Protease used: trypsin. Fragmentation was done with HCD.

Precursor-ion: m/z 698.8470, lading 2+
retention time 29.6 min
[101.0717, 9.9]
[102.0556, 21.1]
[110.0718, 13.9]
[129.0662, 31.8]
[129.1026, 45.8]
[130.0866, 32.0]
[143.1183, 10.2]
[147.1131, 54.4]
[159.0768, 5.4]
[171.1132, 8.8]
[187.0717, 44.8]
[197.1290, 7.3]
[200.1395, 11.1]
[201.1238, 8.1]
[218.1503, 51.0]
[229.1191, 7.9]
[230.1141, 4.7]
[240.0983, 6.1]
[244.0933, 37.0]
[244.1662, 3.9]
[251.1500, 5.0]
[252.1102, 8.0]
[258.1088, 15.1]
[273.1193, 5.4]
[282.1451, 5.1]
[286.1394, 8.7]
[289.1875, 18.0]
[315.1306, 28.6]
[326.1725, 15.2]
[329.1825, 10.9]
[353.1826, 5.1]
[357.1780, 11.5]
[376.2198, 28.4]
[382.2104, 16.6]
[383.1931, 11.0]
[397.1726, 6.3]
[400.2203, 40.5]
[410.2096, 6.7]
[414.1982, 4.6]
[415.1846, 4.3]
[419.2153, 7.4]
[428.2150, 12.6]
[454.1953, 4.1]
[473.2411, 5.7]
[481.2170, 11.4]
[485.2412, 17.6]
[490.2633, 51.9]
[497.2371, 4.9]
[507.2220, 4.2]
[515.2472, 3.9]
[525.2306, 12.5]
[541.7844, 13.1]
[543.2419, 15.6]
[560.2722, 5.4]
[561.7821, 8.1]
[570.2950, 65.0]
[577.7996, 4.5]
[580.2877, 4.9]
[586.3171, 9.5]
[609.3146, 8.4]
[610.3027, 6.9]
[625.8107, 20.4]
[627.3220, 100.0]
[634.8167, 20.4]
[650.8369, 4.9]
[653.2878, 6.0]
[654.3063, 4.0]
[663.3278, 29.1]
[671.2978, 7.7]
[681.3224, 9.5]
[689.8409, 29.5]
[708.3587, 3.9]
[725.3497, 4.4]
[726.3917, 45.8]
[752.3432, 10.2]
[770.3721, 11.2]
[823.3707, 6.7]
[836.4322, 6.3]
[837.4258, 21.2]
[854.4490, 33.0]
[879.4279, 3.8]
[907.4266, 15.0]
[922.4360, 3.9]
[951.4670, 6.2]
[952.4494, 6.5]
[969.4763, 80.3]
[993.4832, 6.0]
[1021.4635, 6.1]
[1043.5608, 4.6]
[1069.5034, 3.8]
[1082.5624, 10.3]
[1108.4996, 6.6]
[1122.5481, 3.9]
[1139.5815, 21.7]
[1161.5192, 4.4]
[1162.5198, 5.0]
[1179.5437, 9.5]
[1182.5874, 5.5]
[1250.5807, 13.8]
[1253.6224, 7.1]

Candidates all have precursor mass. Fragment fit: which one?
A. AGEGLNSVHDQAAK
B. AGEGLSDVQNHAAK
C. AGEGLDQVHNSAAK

Candidate C, AGEGLDQVHNSAAK. Count of matched b and y ions: 18 for A, 19 for B and 28 for C.

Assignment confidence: 0.99
Annotated peaks: 101.0717 -> a2 | 102.0556 -> immonium E | 110.0718 -> immonium H | 129.0662 -> b2 | 129.1026 -> y1-H2O | 130.0866 -> y1-NH3 | 143.1183 -> int. GL-CO | 147.1131 -> y1 | 159.0768 -> int. SA | 171.1132 -> int. GL | 187.0717 -> int. GE | 200.1395 -> y2-H2O | 201.1238 -> y2-NH3 | 218.1503 -> y2 | 229.1191 -> int. LD | 230.1141 -> a3 | 240.0983 -> b3-H2O | 244.0933 -> int. DQ | 252.1102 -> int. HN | 258.1088 -> b3 | 273.1193 -> int. NSA | 286.1394 -> int. GLD | 289.1875 -> y3 | 315.1306 -> b4 | 357.1780 -> int. LDQ | 376.2198 -> y4 | 400.2203 -> a5 | 414.1982 -> int. GLDQ | 415.1846 -> int. EGLD | 419.2153 -> y8-NH3^2 | 428.2150 -> b5 | 473.2411 -> y5-NH3 | 485.2412 -> y9^2 | 490.2633 -> y5 | 515.2472 -> a6 | 525.2306 -> b6-H2O | 541.7844 -> y10^2 | 543.2419 -> b6 | 561.7821 -> y11-NH3^2 | 570.2950 -> y11^2 | 609.3146 -> y6-H2O | 625.8107 -> y12-H2O^2 | 627.3220 -> y6 | 634.8167 -> y12^2 | 653.2878 -> b7-H2O | 663.3278 -> y13^2 | 671.2978 -> b7 | 689.8409 -> precursor-H2O^2 | 726.3917 -> y7 | 770.3721 -> b8 | 836.4322 -> y8-H2O | 837.4258 -> y8-NH3 | 854.4490 -> y8 | 879.4279 -> a9 | 907.4266 -> b9 | 951.4670 -> y9-H2O | 952.4494 -> y9-NH3 | 969.4763 -> y9 | 993.4832 -> a10 | 1021.4635 -> b10 | 1082.5624 -> y10 | 1108.4996 -> b11 | 1122.5481 -> y11-NH3 | 1139.5815 -> y11 | 1162.5198 -> b12-NH3 | 1179.5437 -> b12 | 1250.5807 -> b13